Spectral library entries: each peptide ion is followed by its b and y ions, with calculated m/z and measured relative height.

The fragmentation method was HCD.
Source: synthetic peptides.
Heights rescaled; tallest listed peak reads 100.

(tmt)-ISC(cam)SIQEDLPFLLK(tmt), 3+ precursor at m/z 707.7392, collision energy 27
343.254  4.00 = b_1
376.276  56.01 = y_1
423.786  81.98 = y_5^2
430.286  2.00 = b_2
480.328  5.00 = y_6^2
489.360  46.00 = y_2
590.317  5.00 = b_3
602.444  25.00 = y_3
677.349  13.00 = b_4
749.512  16.00 = y_4
790.433  40.99 = b_5
846.565  100.00 = y_5
918.492  10.00 = b_6
959.649  3.00 = y_6
1047.534  4.00 = b_7
1074.676  3.00 = y_7
1162.561  41.99 = b_8
1203.719  3.00 = y_8
1275.645  54.98 = b_9

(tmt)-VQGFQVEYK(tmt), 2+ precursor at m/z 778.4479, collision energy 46
329.239  100.00 = b_1
376.276  37.01 = y_1
384.229  2.00 = y_4^2
457.297  64.01 = b_2
514.319  60.99 = b_3
539.339  32.01 = y_2
661.387  38.99 = b_4
668.382  13.00 = y_3
767.450  6.00 = y_4
789.446  35.01 = b_5
888.514  3.00 = b_6
895.509  2.00 = y_5
1017.557  3.00 = b_7

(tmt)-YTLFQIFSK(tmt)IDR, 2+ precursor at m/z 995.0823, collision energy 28
175.119  4.00 = y_1
393.234  2.00 = b_1
494.281  1.00 = b_2
607.365  1.00 = b_3
754.434  1.00 = b_4
882.492  1.00 = b_5
908.026  4.00 = b_11^2
994.588  30.00 = y_6
995.576  100.00 = b_6
1107.672  1.00 = y_7
1235.731  1.00 = y_8
1382.799  2.00 = y_9
1596.931  1.00 = y_11
1815.046  3.00 = b_11

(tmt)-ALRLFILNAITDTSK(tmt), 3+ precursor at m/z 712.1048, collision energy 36
285.700  2.94 = b_3^2
376.276  61.77 = y_1
415.776  5.88 = b_5^2
463.308  29.42 = y_2
472.318  11.77 = b_6^2
528.860  17.65 = b_7^2
564.355  58.84 = y_3
585.882  82.37 = b_8^2
621.400  94.14 = b_9^2
677.942  44.12 = b_10^2
679.382  41.19 = y_4
728.466  14.71 = b_11^2
780.430  100.00 = y_5
785.980  35.30 = b_12^2
830.545  5.88 = b_5
836.503  5.88 = b_13^2
893.514  23.54 = y_6
943.629  8.83 = b_6
964.551  11.77 = y_7
1056.713  5.88 = b_7
1078.594  8.83 = y_8
1170.756  11.77 = b_8
1191.678  5.88 = y_9
1241.793  17.65 = b_9
1354.877  5.88 = b_10
1570.952  2.94 = b_12

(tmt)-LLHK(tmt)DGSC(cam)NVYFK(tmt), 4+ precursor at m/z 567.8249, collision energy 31
262.176  4.41 = y_2^2
297.202  2.94 = b_3^2
343.254  2.94 = b_1
343.707  4.41 = y_3^2
355.899  2.94 = b_5^3
374.906  4.41 = b_6^3
376.276  47.07 = y_1
403.917  5.88 = b_7^3
450.263  1.47 = y_5^2
456.338  4.41 = b_2
457.260  11.77 = b_8^3
475.831  5.88 = b_4^2
495.275  98.54 = b_9^3
523.344  97.07 = y_2
528.297  38.23 = b_10^3
533.345  13.23 = b_5^2
582.652  1.47 = b_11^3
593.397  1.47 = b_3
605.371  10.30 = b_7^2
685.387  11.77 = b_8^2
686.407  100.00 = y_3
742.408  72.07 = b_9^2
785.476  5.88 = y_4
791.942  29.42 = b_10^2
873.474  5.88 = b_11^2
899.519  1.47 = y_5

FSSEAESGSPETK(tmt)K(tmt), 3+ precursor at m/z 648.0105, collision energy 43
235.108  18.99 = b_2
322.140  1.00 = b_3
367.270  5.00 = y_2^2
376.276  30.00 = y_1
417.794  28.00 = y_3^2
482.316  6.00 = y_4^2
530.842  100.00 = y_5^2
574.358  18.99 = y_6^2
602.869  36.01 = y_7^2
646.385  60.99 = y_8^2
710.906  27.00 = y_9^2
733.534  4.00 = y_2
746.425  18.01 = y_10^2
810.946  4.00 = y_11^2
834.581  6.00 = y_3
854.462  4.00 = y_12^2
963.624  3.00 = y_4
1060.677  10.00 = y_5
1204.730  1.00 = y_7

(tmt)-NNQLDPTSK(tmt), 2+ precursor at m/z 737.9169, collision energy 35
344.213  12.00 = b_1
376.276  18.01 = y_1
458.256  11.00 = b_2
463.308  12.00 = y_2
564.355  5.00 = y_3
586.315  20.00 = b_3
661.408  100.00 = y_4
699.399  11.00 = b_4
776.435  11.00 = y_5
814.426  64.99 = b_5
889.519  4.00 = y_6
1012.526  1.00 = b_7
1131.621  1.00 = y_8

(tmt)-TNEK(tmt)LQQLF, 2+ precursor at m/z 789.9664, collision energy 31
166.086  3.00 = y_1
279.170  1.00 = y_2
331.218  5.00 = b_1
407.229  1.00 = y_3
445.261  3.00 = b_2
466.284  8.00 = b_4^2
522.826  12.00 = b_5^2
574.303  7.00 = b_3
586.856  34.01 = b_6^2
650.885  100.00 = b_7^2
707.427  81.98 = b_8^2
931.561  3.00 = b_4
1005.629  4.00 = y_6
1044.645  3.00 = b_5
1172.704  5.00 = b_6
1248.715  4.00 = y_8

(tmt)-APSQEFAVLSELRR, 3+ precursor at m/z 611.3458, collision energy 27
175.119  100.00 = y_1
222.656  50.00 = y_3^2
301.207  75.00 = b_1
545.822  50.00 = y_9^2
742.393  50.00 = b_5
766.415  50.00 = y_13^2
829.459  50.00 = b_13^2

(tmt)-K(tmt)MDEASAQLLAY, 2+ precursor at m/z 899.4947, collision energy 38
182.081  5.00 = y_1
253.118  4.00 = y_2
560.807  33.01 = b_6^2
587.428  3.00 = b_1
596.326  38.99 = b_7^2
660.355  100.00 = b_8^2
716.897  13.00 = b_9^2
773.439  1.00 = b_10^2
833.496  5.00 = b_3
962.538  2.00 = b_4
1033.575  3.00 = b_5
1120.607  4.00 = b_6
1191.644  7.00 = b_7
1319.703  4.00 = b_8

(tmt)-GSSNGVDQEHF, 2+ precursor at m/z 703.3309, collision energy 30
287.192  1.00 = b_1
303.145  100.00 = y_2
374.224  4.00 = b_2
432.188  12.00 = y_3
461.256  3.00 = b_3
560.246  12.00 = y_4
575.299  10.00 = b_4
620.791  95.02 = b_10^2
632.320  18.01 = b_5
675.273  12.00 = y_5
731.389  34.01 = b_6
831.363  3.00 = y_7
846.415  58.01 = b_7
945.406  1.00 = y_8
974.474  27.00 = b_8
1103.517  91.99 = b_9
1119.470  1.00 = y_10

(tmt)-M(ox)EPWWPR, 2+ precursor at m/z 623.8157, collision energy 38
175.119  29.00 = y_1
272.172  45.00 = y_2
377.206  8.00 = b_1
458.251  10.00 = y_3
506.248  16.00 = b_2
603.301  4.00 = b_3
644.330  4.00 = y_4
741.383  100.00 = y_5
789.380  18.01 = b_4
870.426  21.00 = y_6
975.460  5.00 = b_5

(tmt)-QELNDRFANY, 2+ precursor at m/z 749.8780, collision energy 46
182.081  7.00 = y_1
296.124  5.00 = y_2
358.229  54.00 = b_1
487.271  100.00 = b_2
493.267  6.00 = b_6^2
600.355  39.99 = b_3
602.320  1.00 = b_8^2
670.331  27.00 = y_5
714.398  25.00 = b_4
785.358  3.00 = y_6
829.425  47.00 = b_5
899.401  3.00 = y_7
1012.485  5.00 = y_8
1141.527  3.00 = y_9

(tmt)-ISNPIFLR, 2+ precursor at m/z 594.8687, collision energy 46
175.119  43.99 = y_1
288.203  5.00 = y_2
343.254  17.00 = b_1
430.286  18.01 = b_2
435.271  5.00 = y_3
544.329  100.00 = b_3
548.355  1.00 = y_4
641.382  11.00 = b_4
645.408  9.00 = y_5
754.466  8.00 = b_5
759.451  2.00 = y_6
846.483  7.00 = y_7
901.534  1.00 = b_6